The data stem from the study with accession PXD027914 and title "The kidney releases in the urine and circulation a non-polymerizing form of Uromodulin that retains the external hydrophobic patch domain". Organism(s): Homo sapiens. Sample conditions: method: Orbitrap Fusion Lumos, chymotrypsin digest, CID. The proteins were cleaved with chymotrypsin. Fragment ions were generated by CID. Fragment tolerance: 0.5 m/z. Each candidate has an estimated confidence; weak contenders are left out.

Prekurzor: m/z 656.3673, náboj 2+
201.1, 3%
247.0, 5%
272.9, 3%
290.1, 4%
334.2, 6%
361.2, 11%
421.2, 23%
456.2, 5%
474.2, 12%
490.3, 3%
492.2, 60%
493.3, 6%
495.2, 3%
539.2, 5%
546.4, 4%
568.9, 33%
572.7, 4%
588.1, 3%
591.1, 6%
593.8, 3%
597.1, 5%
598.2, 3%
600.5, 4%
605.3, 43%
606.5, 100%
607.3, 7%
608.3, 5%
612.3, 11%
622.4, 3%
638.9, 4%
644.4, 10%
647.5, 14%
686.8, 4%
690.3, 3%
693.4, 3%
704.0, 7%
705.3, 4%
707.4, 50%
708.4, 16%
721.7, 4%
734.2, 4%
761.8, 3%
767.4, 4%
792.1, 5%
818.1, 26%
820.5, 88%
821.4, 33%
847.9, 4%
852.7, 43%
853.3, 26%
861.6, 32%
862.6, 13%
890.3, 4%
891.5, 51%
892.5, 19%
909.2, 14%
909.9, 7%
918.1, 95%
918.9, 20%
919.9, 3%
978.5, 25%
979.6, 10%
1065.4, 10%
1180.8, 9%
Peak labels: y2 at 247.0, y3 at 334.2, y4 at 421.2, y5 at 492.2, y6 at 605.3, b5 at 495.2, b6 at 608.3, b7 at 707.4, b8 at 820.5, b9 at 891.5, b10 at 978.5, b12 at 1180.8, y5-H2O at 474.2, b7-NH3 at 690.3, p-H2O²⁺ at 647.5, y5 iso1 at 493.3, b7 iso1 at 708.4, b8 iso1 at 821.4, b9 iso1 at 892.5, b10 iso1 at 979.6
Shortlist:
#1 [Gln->pyro-Glu]-QGLGRLVIASSDL - high
Modified residues: cyclisation to pyroglutamate on the N-terminus; Molecular formula: C57H98N16O19; Calculated mass: 1310.7194 Da; Precursor error: +0.5 ppm; Matched intensity: 46%; Backbone bonds with an ion: 8 of 12; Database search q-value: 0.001; Protein's organism: Homo sapiens; Precursor neutral mass: 1310.720 Da